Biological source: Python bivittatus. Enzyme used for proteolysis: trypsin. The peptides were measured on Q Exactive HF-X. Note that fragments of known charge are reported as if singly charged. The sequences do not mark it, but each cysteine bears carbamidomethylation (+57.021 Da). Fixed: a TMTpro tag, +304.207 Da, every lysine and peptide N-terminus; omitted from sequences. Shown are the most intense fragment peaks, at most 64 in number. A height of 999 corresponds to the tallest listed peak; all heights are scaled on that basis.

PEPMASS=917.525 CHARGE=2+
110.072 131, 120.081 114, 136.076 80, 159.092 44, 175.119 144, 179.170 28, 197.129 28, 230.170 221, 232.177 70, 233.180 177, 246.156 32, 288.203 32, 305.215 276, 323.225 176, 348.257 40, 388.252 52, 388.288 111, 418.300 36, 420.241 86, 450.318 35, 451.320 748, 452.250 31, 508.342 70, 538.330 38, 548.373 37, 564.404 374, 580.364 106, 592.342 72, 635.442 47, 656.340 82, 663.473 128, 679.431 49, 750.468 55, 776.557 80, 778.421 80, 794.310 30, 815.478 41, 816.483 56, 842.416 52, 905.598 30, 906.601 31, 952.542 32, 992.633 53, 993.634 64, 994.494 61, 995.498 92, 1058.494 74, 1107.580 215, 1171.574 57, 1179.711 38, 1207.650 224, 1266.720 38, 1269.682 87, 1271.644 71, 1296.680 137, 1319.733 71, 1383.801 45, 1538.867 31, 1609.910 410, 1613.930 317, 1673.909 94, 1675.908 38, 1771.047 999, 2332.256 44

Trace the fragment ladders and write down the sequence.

A precursor at m/z 917.525 with charge 2+ means a neutral mass of 1833.035 Da.

Series: y; read from: C-terminus; start: water plus a proton (19.018):
y1 451.320: +432.302 = K(+304.21)
y2 564.404: +113.084 = L/I
y3 663.473: +99.069 = V
y4 776.557: +113.084 = L/I
y5 905.598: +129.041 = E
y6 992.633: +87.035 = S
Remaining mass between the last y ion and MH+: 841.41 = an unresolved gap

b series from the N-terminal end, starting value H+ (1.007):
b1 452.250: +451.243 = M(+15.99) with the terminal +304.21
b3 656.340: +204.090 = maybe F + G; order not shown
b4 842.416: +186.076 = W
b6 1058.494: +216.078 = maybe D + T, or E + S; order not shown
b7 1171.574: +113.080 = L/I
Subtracting water and the last b ion from MH+: 644.46 = an unresolved gap

So far the sequence reads M(ox)<gap 204.090>WSELVLK, with masses in place of the unread parts. Read L as L or I.

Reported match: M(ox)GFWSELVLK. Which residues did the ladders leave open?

204.090 = GF (calculated 204.090)
Whole peptide: calculated 1833.036 Da, measured 1833.035.

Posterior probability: 99%
Fragment assignments:
ion	m/z
y(1)	451.320
y(2)	564.404
whole tag	305.215
b(7)-CH4SO	1107.580
y(3)	663.473
Imm-F	120.081
b(3)	656.340
y(4)	776.557
b(4)-CH4SO	778.421
b(6)	1058.494
b(3)-CH4SO	592.342
b(9)-CH4SO	1319.733
y(6) iso1	993.634
b(6)-CH4SO	994.494
b(7)	1171.574
y(6)	992.633
b(4)	842.416
Imm-W	159.092
y(5) iso1	906.601
b(1)	452.250
y(5)	905.598